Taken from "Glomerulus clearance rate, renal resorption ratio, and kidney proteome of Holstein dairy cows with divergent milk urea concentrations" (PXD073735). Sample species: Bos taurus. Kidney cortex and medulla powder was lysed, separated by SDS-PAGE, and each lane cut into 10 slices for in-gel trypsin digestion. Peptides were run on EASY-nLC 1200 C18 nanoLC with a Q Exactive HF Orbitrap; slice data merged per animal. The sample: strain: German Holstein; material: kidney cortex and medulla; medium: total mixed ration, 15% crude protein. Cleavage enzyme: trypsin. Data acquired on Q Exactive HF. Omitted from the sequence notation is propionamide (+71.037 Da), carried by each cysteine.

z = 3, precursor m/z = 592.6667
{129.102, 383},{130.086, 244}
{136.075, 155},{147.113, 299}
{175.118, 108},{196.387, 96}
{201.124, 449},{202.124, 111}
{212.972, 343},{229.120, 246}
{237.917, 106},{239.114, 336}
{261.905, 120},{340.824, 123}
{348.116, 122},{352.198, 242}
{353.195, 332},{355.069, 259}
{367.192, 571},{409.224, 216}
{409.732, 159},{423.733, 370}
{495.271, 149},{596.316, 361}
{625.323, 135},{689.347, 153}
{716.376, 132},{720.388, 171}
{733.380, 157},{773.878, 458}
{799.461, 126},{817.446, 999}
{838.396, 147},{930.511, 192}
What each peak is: y1 147.113 | y6 720.388 | y7 817.446 | y7^2+ 409.224 | y8 930.511 | b2 239.114 | b3 352.198 | b5 596.316 | b6 733.380 | b6^2+ 367.192 | b7^2+ 423.733 | y1-H2O 129.102 | y1-NH3 130.086 | int. HLPF 495.271
Proposed sequence: THLPFHLLPPSFLEK, 99%
PTMs: none
Formula: C87H130N20O20
Bond coverage: 8 of 14
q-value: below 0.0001
Order not shown by the fragments: T1-H2, P4-F5, P10-E14